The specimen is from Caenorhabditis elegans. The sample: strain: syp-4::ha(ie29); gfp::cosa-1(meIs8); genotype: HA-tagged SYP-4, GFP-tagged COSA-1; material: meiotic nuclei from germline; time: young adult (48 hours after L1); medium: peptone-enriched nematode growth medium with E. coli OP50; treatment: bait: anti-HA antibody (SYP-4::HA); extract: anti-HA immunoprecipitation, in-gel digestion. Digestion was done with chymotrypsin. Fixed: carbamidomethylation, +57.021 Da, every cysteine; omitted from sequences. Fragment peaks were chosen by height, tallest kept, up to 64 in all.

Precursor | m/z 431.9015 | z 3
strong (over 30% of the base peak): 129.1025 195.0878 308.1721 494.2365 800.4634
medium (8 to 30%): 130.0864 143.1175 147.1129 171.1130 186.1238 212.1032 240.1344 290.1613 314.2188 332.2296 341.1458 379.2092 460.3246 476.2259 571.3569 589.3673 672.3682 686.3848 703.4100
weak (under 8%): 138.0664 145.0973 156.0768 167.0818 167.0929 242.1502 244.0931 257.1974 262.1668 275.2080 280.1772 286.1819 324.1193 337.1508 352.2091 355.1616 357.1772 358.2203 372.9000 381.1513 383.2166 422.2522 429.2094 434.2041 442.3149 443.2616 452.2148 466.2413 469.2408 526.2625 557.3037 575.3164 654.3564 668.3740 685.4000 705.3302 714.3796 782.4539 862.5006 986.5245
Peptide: HGIADPNEKGKK
Certainty: 0.99
PTMs: none
Backbone bonds with an ion: 10 of 11
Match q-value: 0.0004
Protein's organism: Caenorhabditis elegans
Observed mass: 1292.683 Da
Cleavage: one end was not made by the enzyme
Stretches of unproven order: H1-G2
Peak assignments: {"y_1-H2O": 129.1025, "y_1-NH3": 130.0864, "int(GI-CO)": 143.1175, "y_1": 147.1129, "a_2": 167.0929, "int(GI)": 171.1130, "int(KG)": 186.1238, "b_2": 195.0878, "int(PN)": 212.1032, "int(GIA)": 242.1502, "int(NE)": 244.0931, "y_2-H2O": 257.1974, "y_2": 275.2080, "a_3": 280.1772, "y_5-H2O++": 286.1819, "b_3-H2O": 290.1613, "b_3": 308.1721, "y_3-H2O": 314.2188, "y_3": 332.2296, "int(PNE)": 341.1458, "y_6++": 352.2091, "int(GIAD)": 357.1772, "b_4": 379.2092, "int(NEKG)": 429.2094, "y_4-H2O": 442.3149, "int(EKGK)": 443.2616, "y_4": 460.3246, "a_5": 466.2413, "int(PNEK)": 469.2408, "b_5-H2O": 476.2259, "b_5": 494.2365, "int(PNEKG)": 526.2625, "y_5-H2O": 571.3569, "y_5": 589.3673, "int(PNEKGK)": 654.3564, "y_6-H2O": 685.4000, "y_6-NH3": 686.3848, "y_6": 703.4100, "b_7": 705.3302, "y_7-H2O": 782.4539, "y_7": 800.4634, "y_9": 986.5245}